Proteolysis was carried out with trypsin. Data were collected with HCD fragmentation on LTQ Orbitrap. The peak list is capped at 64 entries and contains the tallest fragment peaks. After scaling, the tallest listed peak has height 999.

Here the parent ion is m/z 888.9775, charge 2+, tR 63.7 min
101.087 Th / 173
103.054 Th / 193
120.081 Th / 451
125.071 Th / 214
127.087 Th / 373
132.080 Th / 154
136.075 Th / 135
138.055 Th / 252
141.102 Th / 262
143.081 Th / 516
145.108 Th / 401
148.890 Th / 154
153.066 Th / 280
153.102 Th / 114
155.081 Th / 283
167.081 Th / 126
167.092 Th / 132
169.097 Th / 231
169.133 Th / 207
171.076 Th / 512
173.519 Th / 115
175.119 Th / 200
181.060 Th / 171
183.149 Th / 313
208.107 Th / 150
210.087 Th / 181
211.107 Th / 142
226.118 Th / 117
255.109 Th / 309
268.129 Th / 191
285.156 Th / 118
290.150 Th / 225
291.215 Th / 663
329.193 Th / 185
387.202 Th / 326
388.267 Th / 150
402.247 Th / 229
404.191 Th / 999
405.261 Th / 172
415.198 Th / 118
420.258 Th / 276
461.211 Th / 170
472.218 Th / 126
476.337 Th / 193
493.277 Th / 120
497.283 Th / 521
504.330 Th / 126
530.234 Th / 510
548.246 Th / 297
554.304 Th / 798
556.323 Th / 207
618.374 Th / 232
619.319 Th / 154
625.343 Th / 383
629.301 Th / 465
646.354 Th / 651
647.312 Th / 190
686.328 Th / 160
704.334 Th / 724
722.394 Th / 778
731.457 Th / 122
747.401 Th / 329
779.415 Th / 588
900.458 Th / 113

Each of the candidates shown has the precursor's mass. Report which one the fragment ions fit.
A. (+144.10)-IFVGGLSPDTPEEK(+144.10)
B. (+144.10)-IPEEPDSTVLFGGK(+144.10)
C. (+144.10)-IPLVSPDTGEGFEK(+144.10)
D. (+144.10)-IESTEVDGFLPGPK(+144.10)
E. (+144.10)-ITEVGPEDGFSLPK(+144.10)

A ((+144.10)-IFVGGLSPDTPEEK(+144.10)). b and y ions matched in the spectrum: 8 for A, 2 for B, 2 for C, 2 for D and 2 for E.

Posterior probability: 0.99
Identified fragments:
m/z 120.081: imm. F
m/z 145.108: cleaved tag
m/z 291.215: y(1)
m/z 402.247: y(2)-18
m/z 405.261: b(2)
m/z 420.258: y(2)
m/z 476.337: a(3)
m/z 504.330: b(3)
m/z 618.374: b(5)
m/z 646.354: y(4)
m/z 731.457: b(6)
m/z 747.401: y(5)